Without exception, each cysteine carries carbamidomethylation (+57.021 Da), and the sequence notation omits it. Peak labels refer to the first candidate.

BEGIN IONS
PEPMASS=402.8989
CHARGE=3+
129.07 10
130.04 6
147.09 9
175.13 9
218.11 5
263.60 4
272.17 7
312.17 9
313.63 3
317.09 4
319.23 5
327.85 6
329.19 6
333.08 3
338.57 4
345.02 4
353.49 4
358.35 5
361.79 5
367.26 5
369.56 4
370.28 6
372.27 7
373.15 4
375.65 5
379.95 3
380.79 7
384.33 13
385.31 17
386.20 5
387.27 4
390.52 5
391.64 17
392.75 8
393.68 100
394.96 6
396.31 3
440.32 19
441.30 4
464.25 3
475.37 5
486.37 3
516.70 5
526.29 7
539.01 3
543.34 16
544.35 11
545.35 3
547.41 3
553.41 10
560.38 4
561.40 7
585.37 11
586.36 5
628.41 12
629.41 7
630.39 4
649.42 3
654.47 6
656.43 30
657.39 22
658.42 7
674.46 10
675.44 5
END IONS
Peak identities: 175.13 y1 +R, 312.17 y2 +H, 440.32 y3 +Q, 553.41 y4 +L, 526.29 b4, 654.47 b5 +Q, 384.33 b6++ +L, 370.28 a3, 441.30 y3 isotope
Sequence: LRQQQLQHR 0.75; or LRQQQIQHR 0.20

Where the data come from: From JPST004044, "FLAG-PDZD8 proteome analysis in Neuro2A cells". The sample originates from Mus musculus. Digestion of the proteins employed trypsin. Tandem mass spectra were obtained on LTQ Orbitrap. Fragment masses are of low resolution, good to about 0.5 m/z.